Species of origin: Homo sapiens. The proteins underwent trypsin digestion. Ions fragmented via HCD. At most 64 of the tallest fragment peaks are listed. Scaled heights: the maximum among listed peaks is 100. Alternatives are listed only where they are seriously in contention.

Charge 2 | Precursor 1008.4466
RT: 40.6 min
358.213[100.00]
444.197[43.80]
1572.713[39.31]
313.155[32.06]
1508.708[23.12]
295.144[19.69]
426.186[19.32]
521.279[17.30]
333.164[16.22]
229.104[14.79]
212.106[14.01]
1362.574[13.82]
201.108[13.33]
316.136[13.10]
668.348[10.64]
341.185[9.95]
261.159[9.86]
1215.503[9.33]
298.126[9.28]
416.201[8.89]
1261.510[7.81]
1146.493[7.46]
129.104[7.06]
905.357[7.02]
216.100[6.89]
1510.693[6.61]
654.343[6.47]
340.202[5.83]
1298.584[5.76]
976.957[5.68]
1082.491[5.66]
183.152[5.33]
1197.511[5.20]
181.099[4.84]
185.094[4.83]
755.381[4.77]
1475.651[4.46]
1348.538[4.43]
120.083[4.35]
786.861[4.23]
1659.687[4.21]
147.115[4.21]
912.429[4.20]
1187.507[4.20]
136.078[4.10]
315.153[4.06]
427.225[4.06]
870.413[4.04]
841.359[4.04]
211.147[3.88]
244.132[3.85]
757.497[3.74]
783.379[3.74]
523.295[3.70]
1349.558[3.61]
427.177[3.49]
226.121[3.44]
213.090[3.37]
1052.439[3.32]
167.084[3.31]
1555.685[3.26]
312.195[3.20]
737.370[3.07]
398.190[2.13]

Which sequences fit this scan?
MPSQPLTDSM(ox)EDFYPNK - 0.98

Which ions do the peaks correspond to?
immonium F (120.083), y1-H2O (129.104), immonium Y (136.078), y1 (147.115), int(PS-H2O) (167.084), int(PL-CO) (183.152), int(PS) (185.094), a2 (201.108), int(PL) (211.147), int(PN) (212.106), int(SQ) (216.100), int(QP) (226.121), b2 (229.104), y2-NH3 (244.132), y2 (261.159), int(PSQ-H2O) (295.144), b3-H2O (298.126), int(PLT) (312.195), int(PSQ) (313.155), b3 (316.136), y3-H2O (340.202), y3-NH3 (341.185), y3 (358.213), a4 (416.201), b4-H2O (426.186), int(PLTD) (427.225), b4 (444.197), y4 (521.279), int(PSQPL) (523.295), b6 (654.343), y5 (668.348), b7-H2O (737.370), b7 (755.381), y6 (783.379), y13++ (786.861), b8 (870.413), y7 (912.429), y9-CH4SO (1082.491), y9 (1146.493), y10 (1261.510), y11 (1362.574), y12 (1475.651), y13-CH4SO (1508.708), y13-NH3 (1555.685), y13 (1572.713)

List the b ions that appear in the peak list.
b2, b3, b4, b6, b7 and b8.

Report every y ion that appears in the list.
y1, y2, y3, y4, y5, y6, y7, y9, y10, y11, y12 and y13.

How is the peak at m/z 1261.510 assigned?
m/z 1261.510: y10, the last 10 residues (DSMEDFYPNK), charge 1+.